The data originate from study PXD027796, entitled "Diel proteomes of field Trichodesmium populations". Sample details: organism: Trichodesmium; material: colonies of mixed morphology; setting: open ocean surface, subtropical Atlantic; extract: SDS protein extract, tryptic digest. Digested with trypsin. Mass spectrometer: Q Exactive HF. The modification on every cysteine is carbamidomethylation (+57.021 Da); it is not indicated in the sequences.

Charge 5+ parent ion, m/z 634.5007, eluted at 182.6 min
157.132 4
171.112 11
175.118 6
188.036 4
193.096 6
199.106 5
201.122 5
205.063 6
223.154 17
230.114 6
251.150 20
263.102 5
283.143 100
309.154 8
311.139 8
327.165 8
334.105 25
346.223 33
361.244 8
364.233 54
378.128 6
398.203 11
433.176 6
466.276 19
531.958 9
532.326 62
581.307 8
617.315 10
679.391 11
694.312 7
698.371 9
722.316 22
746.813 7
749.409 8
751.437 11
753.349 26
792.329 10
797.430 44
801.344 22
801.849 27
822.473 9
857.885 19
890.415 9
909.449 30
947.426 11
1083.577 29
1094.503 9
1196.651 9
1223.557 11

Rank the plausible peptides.
HIIPAFDDLGM[+15.9949]EVIGTGYEFGHGDDYKR (prob. 0.99)

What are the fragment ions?
532.326: b5 | 364.233: b3 | 346.223: b3-H2O | 909.449: b8 | 801.849: y14(2+) iso1 | 753.349: y6 | 334.105: internal GM[+15.9949]E | 722.316: y12(2+) | 801.344: y14(2+) | 251.150: b2 | 466.276: y3 | 857.885: y15(2+) | 223.154: a2 | 679.391: b6 | 171.112: internal LG | 947.426: y8 | 1223.557: y10 | 890.415: y7 | 1094.503: y9 | 581.307: y4 | 205.063: internal GM[+15.9949] | 175.118: y1 | 433.176: internal DLGM[+15.9949] | 378.128: internal FDD | 263.102: internal FD